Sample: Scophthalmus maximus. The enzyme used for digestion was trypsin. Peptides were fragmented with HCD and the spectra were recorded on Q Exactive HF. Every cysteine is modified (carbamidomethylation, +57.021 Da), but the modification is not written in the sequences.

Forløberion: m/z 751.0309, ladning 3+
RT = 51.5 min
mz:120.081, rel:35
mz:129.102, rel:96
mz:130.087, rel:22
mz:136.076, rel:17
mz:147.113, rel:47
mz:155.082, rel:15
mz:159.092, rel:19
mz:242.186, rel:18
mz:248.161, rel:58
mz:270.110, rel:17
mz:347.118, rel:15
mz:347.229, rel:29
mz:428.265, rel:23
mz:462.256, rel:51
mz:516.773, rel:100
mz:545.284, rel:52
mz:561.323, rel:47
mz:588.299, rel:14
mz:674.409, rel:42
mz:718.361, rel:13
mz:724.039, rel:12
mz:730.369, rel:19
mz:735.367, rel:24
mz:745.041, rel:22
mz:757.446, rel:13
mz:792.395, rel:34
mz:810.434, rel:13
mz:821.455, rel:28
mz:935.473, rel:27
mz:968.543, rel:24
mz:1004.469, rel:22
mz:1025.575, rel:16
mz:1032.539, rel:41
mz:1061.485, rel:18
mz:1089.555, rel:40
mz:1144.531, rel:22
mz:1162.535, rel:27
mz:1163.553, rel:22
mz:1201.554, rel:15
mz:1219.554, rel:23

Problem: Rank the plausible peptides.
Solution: KIWCFGPDGTGPNM(ox)LVDVTK
How sure: 90%

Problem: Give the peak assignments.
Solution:
120.081 → Imm-F
129.102 → y1-H2O+
130.087 → y1-NH3+
147.113 → y1+
155.082 → GP internal
159.092 → Imm-W
242.186 → b2+
248.161 → y2+
270.110 → GPD internal
347.118 → WC internal
347.229 → y3+
428.265 → b3+
462.256 → y4+
516.773 → y9++
545.284 → y10++
561.323 → y5+
588.299 → b4+
674.409 → y6+
735.367 → b5+
757.446 → y7-CH4SO+
968.543 → y9-CH4SO+
1004.469 → b8+
1032.539 → y9+
1061.485 → b9+
1089.555 → y10+
1144.531 → b10-H2O+
1162.535 → b10+
1201.554 → b11-H2O+
1219.554 → b11+

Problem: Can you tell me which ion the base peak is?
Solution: Ion: y9++. m/z: 516.773. Corresponds to the last 9 residues (PNMLVDVTK), charge 2+.

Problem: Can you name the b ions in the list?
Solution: b2, b3, b4, b5, b8, b9, b10 and b11.

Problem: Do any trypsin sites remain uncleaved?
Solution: After K1; 1 in total.

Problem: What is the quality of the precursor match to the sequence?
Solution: The m/z calculates to 751.0344, so the error is -4.6 ppm.